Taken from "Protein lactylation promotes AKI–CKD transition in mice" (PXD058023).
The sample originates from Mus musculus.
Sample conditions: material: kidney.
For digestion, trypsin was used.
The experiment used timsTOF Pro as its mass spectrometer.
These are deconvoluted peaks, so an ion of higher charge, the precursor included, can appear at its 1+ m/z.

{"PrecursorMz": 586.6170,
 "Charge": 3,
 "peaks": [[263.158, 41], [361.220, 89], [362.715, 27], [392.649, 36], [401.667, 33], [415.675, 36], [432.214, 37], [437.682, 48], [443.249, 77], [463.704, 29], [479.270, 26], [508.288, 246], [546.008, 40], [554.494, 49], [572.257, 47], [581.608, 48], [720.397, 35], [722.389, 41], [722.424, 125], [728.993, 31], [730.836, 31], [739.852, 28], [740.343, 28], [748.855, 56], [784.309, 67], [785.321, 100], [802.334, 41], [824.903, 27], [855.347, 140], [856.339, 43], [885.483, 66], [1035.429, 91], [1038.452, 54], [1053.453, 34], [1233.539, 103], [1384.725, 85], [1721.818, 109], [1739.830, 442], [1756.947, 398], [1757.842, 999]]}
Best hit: EDEKDGQAYK(+86.04)FVSR
P(correct): 90%
Monoisotopic mass: 1756.8268 Da
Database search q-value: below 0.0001
Order not shown by the fragments: E1-E3, K4-Q7, S13-R14
Interpreted peaks: 361.220 y3; 401.667 b7^2+; 443.249 y6^2+; 508.288 y4; 722.424 y5; 739.852 b12-H2O^2+; 740.343 b12-NH3^2+; 748.855 b12^2+; 784.309 b7-H2O; 802.334 b7; 855.347 b8-H2O; 856.339 b8-NH3; 885.483 y6; 1233.539 b10-NH3; 1384.725 y11; 1757.842 parent